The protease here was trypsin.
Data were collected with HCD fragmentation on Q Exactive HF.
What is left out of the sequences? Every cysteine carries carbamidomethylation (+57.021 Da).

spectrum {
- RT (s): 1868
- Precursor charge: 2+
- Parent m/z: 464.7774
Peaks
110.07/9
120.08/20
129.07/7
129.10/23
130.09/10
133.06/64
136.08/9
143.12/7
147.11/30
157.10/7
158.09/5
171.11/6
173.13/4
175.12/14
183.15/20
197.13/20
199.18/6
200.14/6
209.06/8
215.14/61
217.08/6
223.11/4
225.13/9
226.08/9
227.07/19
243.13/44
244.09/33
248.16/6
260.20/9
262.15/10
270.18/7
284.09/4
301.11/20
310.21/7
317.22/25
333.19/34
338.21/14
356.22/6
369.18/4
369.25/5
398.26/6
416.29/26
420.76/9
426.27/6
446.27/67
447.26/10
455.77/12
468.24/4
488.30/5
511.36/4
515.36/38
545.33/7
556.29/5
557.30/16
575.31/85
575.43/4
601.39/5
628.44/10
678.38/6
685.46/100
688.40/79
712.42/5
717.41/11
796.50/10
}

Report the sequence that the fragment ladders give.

The precursor ion (m/z 464.7774, charge 2+) has a neutral mass of 927.540 Da.

Reading from the C-terminal end, the y series starts at water plus a proton (19.018):
y1 147.11: +128.09 = K
y2 260.20: +113.09 = L/I
y3 317.22: +57.02 = G
y4 416.29: +99.07 = V
y5 515.36: +99.07 = V
y6 628.44: +113.08 = L/I
y7 685.46: +57.02 = G
MH+ - last y ion: 243.09 = a gap that may be D + Q, or E + N, or G + W (this step gives no order)

We read the b series from the N-terminus, starting from a proton (1.007):
b2 244.09: +243.08 = a gap that may be D + Q, or E + N, or G + W (this step gives no order)
b3 301.11: +57.02 = G

So far the sequence reads [243.08 Da]GLVVGLK, with masses in place of the unread parts. L stands for leucine or isoleucine, which have the same mass.

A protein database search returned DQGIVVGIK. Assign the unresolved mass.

243.08 Da is DQ, whose residues add up to 243.086.
Peptide mass: 927.539 Da (calculated).

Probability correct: 0.99
Ion assignments: y7 at 685.46, y5 at 515.36, b2 at 244.09, y1 at 147.11, y4 at 416.29, y3 at 317.22, y1-H2O at 129.10, b3 at 301.11, b2-NH3 at 227.07, precursor-H2O^2+ at 455.77, y6 at 628.44, y8-NH3 at 796.50, y1-NH3 at 130.09, y2 at 260.20, b2-H2O at 226.08, internal GIV at 270.18, internal GIVV at 369.25, b3-NH3 at 284.09